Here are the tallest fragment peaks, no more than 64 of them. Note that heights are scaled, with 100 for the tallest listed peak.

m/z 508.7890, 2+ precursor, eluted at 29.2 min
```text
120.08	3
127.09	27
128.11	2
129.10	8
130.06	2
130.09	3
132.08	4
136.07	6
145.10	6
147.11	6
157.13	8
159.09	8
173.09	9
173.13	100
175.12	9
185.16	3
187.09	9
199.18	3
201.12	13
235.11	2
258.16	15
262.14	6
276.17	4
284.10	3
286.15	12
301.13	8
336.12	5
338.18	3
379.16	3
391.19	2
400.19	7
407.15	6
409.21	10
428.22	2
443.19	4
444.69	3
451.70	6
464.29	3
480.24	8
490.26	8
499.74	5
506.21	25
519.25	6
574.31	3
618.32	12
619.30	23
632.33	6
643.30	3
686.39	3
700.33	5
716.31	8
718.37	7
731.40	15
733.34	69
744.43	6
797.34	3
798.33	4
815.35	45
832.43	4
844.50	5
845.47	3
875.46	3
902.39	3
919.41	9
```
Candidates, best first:
  TALLQVSER | high, 90%
Modified residues: none
Molecular formula: C43H77N13O15
Error: -2.7 ppm
Share of listed intensity explained: 13%
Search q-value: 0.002
Species: Caenorhabditis elegans
Precursor neutral mass: 1015.563 Da
Order taken from the database: T1-A2, S7-E8
Ion assignments: 731.40: y6; 618.32: y5; 286.15: y2-H2O; 173.09: b2; 175.12: y1; 490.26: y4; 145.10: a2; 844.50: y7; 391.19: y3

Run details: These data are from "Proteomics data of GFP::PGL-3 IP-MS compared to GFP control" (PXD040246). Species sampled: Caenorhabditis elegans. The peptides result from digestion with trypsin. Acquisition details: instrument Orbitrap Exploris 480, fragmentation HCD.